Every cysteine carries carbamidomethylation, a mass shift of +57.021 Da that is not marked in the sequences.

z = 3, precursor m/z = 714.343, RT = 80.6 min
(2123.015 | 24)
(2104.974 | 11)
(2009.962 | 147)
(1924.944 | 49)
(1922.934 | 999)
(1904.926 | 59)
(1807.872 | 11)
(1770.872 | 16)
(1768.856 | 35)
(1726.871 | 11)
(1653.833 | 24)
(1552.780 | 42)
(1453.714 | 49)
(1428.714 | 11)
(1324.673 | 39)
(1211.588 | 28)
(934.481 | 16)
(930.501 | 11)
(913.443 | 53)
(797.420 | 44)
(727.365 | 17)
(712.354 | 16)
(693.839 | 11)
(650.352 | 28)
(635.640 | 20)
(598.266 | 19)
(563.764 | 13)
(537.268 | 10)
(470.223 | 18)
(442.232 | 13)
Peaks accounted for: int. PGDTV at 470.223; y5 at 537.268; y6 at 650.352; y13++ at 727.365; y7 at 797.420; y17++ at 913.443; y8 at 934.481; y11 at 1211.588; y12 at 1324.673; y13 at 1453.714; y14 at 1552.780; y15 at 1653.833; y16 at 1768.856; y17-H2O at 1807.872; y18-H2O at 1904.926; y18 at 1922.934; y19 at 2009.962
ID: MSPGDTVELGGYHFLFDGAK, probability 0.99
Mods: none
Calculated monoisotopic mass: 2139.9935 Da
Bonds covered: 13 of 19
Observed mass: 2140.007 Da
Residues whose order the peaks leave open: G10-Y12, F16-K20

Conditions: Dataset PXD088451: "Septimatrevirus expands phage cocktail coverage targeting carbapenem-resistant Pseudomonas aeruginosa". The peptides come from proteins digested with trypsin. The mass spectrometer was timsTOF HT.